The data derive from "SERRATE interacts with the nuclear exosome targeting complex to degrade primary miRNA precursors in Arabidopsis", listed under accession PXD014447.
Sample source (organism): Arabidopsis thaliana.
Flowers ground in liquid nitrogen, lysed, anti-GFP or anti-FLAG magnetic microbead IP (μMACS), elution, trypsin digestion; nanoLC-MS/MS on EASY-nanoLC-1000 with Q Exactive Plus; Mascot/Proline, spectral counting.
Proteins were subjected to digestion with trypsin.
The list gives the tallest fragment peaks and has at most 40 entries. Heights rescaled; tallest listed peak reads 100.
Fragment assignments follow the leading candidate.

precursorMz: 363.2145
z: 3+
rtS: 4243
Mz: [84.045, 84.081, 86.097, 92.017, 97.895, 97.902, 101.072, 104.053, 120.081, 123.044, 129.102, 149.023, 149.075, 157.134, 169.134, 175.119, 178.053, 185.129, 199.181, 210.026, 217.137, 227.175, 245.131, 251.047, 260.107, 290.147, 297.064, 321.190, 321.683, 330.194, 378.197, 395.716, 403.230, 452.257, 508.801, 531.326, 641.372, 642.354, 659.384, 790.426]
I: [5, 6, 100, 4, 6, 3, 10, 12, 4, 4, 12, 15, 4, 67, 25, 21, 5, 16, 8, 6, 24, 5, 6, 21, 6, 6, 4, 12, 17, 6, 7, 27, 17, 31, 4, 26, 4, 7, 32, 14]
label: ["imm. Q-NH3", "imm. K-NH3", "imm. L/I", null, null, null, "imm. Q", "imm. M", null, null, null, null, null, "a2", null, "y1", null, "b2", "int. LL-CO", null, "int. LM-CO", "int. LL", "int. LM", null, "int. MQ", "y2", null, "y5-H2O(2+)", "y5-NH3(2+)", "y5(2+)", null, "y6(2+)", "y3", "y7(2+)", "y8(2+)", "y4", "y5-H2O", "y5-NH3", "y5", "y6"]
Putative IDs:
  ALLMQKLDR [99%]
Theoretical neutral mass: 1086.6219 Da
Mass error: -0.3 ppm
Matched intensity: 80%
Stretches of unproven order: none